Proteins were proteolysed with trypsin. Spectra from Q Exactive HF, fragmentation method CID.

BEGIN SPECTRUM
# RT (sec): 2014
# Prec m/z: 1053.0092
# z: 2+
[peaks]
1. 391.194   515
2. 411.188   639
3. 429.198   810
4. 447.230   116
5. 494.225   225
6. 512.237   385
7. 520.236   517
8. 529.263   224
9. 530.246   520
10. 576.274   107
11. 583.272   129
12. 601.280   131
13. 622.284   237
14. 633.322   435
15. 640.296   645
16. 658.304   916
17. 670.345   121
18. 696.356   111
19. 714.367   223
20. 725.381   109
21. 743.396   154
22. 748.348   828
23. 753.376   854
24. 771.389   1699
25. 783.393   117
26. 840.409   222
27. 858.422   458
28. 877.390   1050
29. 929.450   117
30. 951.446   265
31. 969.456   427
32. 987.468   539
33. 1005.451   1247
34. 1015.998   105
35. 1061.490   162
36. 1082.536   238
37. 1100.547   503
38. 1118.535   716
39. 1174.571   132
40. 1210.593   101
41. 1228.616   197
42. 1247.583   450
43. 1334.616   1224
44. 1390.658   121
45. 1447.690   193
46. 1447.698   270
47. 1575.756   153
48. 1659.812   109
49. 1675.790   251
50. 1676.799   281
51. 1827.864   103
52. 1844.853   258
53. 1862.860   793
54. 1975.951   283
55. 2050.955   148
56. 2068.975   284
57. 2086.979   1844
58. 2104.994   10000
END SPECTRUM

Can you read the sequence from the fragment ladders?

For precursor m/z 1053.0092 and charge 2+: neutral mass 2104.004 Da.

y ladder as read from the C-terminus, with water plus a proton (19.018) as the base:
y 391.194: +372.176 = possibly W + W
y 520.236: +129.042 = E
y 633.322: +113.086 = L/I
y 748.348: +115.026 = D
y 877.390: +129.042 = E
y 1005.451: +128.061 = Q
y 1118.535: +113.084 = L/I
y 1247.583: +129.048 = E
y 1334.616: +87.033 = S
y 1447.690: +113.074 = L/I
y 1575.756: +128.066 = Q
y 1676.799: +101.043 = T
y 1862.860: +186.061 = E(+57.02)
y 1975.951: +113.091 = L/I
Step from the last y ion to MH+: 129.06 = E

The b ladder begins at 1.007 (a proton) and is read from the N-terminus:
b 429.198: +428.191 = unidentified residues
b 530.246: +101.048 = T
b 658.304: +128.058 = Q
b 771.389: +113.085 = L/I
b 858.422: +87.033 = S
b 987.468: +129.046 = E
b 1100.547: +113.079 = L/I
b 1228.616: +128.069 = Q

These singly charged ions give only part of the sequence: ELE[+57.0215]TQLSELQEDLE{372.176}. Read L as L or I.

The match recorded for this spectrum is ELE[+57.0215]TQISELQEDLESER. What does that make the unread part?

SER weighs 372.176, for the gap of 372.176.
The whole peptide comes to 2103.981 Da, against 2104.004 measured.

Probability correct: 85%
Fragment assignments: 391.194 (y3) | 411.188 (b3-H2O) | 429.198 (b3) | 494.225 (y8-H2O^2+) | 512.237 (b4-H2O) | 520.236 (y4) | 529.263 (int LE[+57.0215]TQ) | 530.246 (b4) | 633.322 (y5) | 640.296 (b5-H2O) | 658.304 (b5) | 743.396 (a6) | 748.348 (y6) | 753.376 (b6-H2O) | 771.389 (b6) | 840.409 (b7-H2O) | 858.422 (b7) | 877.390 (y7) | 969.456 (b8-H2O) | 987.468 (b8) | 1005.451 (y8) | 1082.536 (b9-H2O) | 1100.547 (b9) | 1118.535 (y9) | 1210.593 (b10-H2O) | 1228.616 (b10) | 1247.583 (y10) | 1334.616 (y11) | 1447.690 (y12) | 1575.756 (y13) | 1676.799 (y14) | 1844.853 (y15-H2O) | 1862.860 (y15) | 1975.951 (y16) | 2104.994 (p)